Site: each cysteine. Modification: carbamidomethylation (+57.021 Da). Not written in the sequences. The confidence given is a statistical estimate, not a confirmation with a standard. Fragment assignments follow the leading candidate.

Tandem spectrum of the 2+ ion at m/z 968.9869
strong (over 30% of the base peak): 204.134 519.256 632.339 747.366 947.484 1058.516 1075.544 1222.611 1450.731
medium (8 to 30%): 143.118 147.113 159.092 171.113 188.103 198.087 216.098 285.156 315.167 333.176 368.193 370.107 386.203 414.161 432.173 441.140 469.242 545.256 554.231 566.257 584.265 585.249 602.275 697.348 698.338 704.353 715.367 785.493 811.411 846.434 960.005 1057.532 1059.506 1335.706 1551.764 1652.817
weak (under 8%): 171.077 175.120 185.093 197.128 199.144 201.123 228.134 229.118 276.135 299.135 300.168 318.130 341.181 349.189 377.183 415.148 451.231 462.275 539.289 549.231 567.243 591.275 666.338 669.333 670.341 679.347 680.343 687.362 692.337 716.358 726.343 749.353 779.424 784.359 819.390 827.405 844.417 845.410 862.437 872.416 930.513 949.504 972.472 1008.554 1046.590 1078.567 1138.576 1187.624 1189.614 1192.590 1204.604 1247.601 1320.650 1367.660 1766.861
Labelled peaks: 147.113 (y1); 204.134 (y2); 333.176 (y3); 519.256 (y4); 632.339 (y5); 747.366 (y6); 846.434 (y7); 947.484 (y8); 1075.544 (y9); 1222.611 (y10); 1335.706 (y11); 1450.731 (y12); 1551.764 (y13); 1652.817 (y14); 1766.861 (y15); 171.113 (b2); 285.156 (b3); 386.203 (b4); 602.275 (b6); 715.367 (b7); 862.437 (b8); 315.167 (y3-H2O); 1057.532 (y9-H2O); 1058.516 (y9-NH3); 1204.604 (y10-H2O); 368.193 (b4-H2O); 469.242 (b5-H2O); 584.265 (b6-H2O); 585.249 (b6-NH3); 697.348 (b7-H2O); 698.338 (b7-NH3); 844.417 (b8-H2O); 845.410 (b8-NH3); 972.472 (b9-H2O); 143.118 (a2); 188.103 (int(NT-CO)); 198.087 (int(NT-H2O)); 201.123 (int(TV)); 216.098 (int(NT)); 228.134 (int(IN)); 229.118 (int(DI)); 276.135 (int(FQ)); 318.130 (int(TTD)); 377.183 (int(FQT)); 432.173 (int(NTTD)); 159.092 (imm W)
Proposed peptide: GINTTDIFQTVDLWEGK
Confidence in the match: 99%
Molecular formula: C87H133N21O29; Calculated monoisotopic mass: 1935.9578 Da; Backbone bonds with an ion: 15 of 16; Protein match: Transgelin-2 (TAGLN2, P37802); Taxon: Homo sapiens; Neutral mass: 1935.959 Da

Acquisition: Organism of origin: Homo sapiens. Sample conditions: run type: fraction series; strain: Hep3B; material: cells; health: hepatocellular carcinoma; method: Q Exactive, data-dependent LC-MS/MS; fraction: fraction 11. Fragmentation used: HCD.